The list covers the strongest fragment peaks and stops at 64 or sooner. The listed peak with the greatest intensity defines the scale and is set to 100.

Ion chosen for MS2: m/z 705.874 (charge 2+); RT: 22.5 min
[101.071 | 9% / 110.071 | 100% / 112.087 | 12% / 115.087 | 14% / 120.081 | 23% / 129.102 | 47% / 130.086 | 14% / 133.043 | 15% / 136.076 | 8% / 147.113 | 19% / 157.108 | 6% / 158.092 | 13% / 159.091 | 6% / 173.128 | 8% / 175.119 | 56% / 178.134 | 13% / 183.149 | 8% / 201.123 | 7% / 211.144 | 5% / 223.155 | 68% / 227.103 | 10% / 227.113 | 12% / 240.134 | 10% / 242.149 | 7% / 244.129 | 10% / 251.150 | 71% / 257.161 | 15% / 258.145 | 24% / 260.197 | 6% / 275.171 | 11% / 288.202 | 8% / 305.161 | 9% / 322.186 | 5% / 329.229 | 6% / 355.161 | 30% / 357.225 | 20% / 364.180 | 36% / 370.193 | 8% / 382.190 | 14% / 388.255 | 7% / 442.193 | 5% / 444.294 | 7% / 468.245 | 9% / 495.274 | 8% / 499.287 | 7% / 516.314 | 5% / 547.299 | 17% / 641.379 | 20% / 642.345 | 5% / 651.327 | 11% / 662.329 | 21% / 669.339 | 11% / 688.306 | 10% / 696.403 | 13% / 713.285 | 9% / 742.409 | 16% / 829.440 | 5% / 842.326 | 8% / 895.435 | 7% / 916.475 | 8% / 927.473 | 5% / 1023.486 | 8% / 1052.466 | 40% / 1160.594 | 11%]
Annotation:
imm(Q): 101.071
imm(H): 110.071
y1-H2O: 129.102
y1-NH3: 130.086
y1: 147.113
a2: 223.155
int PE: 227.103
int QI: 242.149
b2: 251.150
y2-H2O: 257.161
y2-NH3: 258.145
y2: 275.171
int PEQ: 355.161
b3-H2O: 364.180
b3: 382.190
y3: 388.255
int SPEQ: 442.193
int PEQI: 468.245
b4: 495.274
y4-NH3: 499.287
y4: 516.314
b6-H2O: 651.327
b6: 669.339
y6: 742.409
y7: 829.440
b8: 895.435
y8: 916.475
b9: 1023.486
y10: 1160.594
Best hit: HLMLSSPEQIQK
Estimated confidence: almost certain
Modifications: none; Molecular formula: C61H103N17O19S; Cleavages seen: 9 of 11; Protein match: Exportin-2 (CSE1L, P55060); Protein's organism: Homo sapiens; Observed mass: 1409.733 Da; Order not fixed by the main ion series: H1-L2, P7-E8
Likely co-fragmented peptide: LSRPLEC(cam)AC(cam)FR (2+), giving y1 175.119, b2 201.123, y2 322.186, b3 357.225, b6 696.403, y5 713.285, y6 842.326, b8 927.473, y8 1052.466

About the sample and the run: Organism(s): Homo sapiens. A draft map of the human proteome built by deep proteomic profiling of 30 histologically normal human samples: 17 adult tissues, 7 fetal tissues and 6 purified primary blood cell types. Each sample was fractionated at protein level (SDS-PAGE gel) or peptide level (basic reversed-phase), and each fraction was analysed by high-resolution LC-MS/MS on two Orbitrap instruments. Experimental condition: clinical group: histologically normal; time: adult; material: monocytes; extract: basic reversed-phase peptide fractionation; method: basic reversed-phase fractionation, LTQ Orbitrap Velos; fraction: 10. Acquired with HCD fragmentation.